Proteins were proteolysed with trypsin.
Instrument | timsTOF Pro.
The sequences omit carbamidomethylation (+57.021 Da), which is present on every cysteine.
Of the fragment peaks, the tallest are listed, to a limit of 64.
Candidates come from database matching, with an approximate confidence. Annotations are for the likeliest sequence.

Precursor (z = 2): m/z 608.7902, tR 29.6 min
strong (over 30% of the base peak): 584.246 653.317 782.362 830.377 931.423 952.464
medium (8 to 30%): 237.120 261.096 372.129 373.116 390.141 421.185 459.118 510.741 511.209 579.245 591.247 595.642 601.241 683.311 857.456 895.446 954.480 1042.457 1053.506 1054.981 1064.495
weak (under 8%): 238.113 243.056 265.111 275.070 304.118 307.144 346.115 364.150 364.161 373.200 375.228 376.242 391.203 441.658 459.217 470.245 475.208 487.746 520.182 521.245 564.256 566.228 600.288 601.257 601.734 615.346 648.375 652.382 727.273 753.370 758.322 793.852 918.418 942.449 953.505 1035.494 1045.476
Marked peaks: y3 375.228, y5 653.317, y6 782.362, y7 895.446, y8 952.464, y9 1053.506, b2 265.111, b5 564.256, b9 1042.457, y9-H2O 1035.494, a2 237.120, precursor-NH3++ 600.288
Interpretation: YTGLEYDLSR
Match probability: 99%
PTMs: none; Formula: C54H81N13O19; Precursor mass error: -9.3 ppm; Share of listed intensity explained: 33%; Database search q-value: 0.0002; Observed mass: 1215.566 Da; Specificity: one end was not made by the enzyme; Residues whose order the peaks leave open: Y6-D7, L8-S9